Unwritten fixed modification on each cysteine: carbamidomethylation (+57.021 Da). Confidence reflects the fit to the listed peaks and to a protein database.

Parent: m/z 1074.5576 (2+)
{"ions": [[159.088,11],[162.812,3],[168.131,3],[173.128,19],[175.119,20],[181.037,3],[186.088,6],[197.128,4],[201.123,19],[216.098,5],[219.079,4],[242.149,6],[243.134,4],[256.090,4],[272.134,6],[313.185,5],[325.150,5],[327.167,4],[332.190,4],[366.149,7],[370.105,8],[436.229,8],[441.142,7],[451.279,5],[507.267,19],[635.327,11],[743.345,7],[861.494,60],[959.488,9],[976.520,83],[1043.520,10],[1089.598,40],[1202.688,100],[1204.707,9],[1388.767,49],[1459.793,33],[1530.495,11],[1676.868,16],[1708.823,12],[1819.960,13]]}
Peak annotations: 175.119 y(1) | 436.229 y(3) | 507.267 y(4) | 635.327 y(5) | 861.494 y(7) | 976.520 y(8) | 1089.598 y(9) | 1202.688 y(10) | 1388.767 y(11) | 1459.793 y(12) | 201.123 b(2) | 272.134 y(2)-NH3 | 959.488 y(8)-NH3 | 173.128 a(2) | 186.088 internal QG | 242.149 internal LQ | 313.185 internal LQA
Proposed peptides:
- SLQGSSEAWLIDLLQAFNR - very strong
Monoisotopic mass: 2147.1011 Da; Matched intensity: 76%; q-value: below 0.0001; Source protein: 26S proteasome non-ATPase regulatory subunit 13 (C4QP66); Location: 236-254; Taxon: Schistosoma mansoni; Order not fixed by the main ion series: S1-L2, Q3-E7, F17-N18

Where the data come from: The sample comes from Schistosoma mansoni. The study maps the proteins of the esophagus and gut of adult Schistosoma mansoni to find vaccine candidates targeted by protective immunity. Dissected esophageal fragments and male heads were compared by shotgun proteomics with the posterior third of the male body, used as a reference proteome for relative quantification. Sample conditions: material: male posterior third (back end); time: adult, 45 days after mouse infection; sex: male. Proteolytic enzyme: trypsin.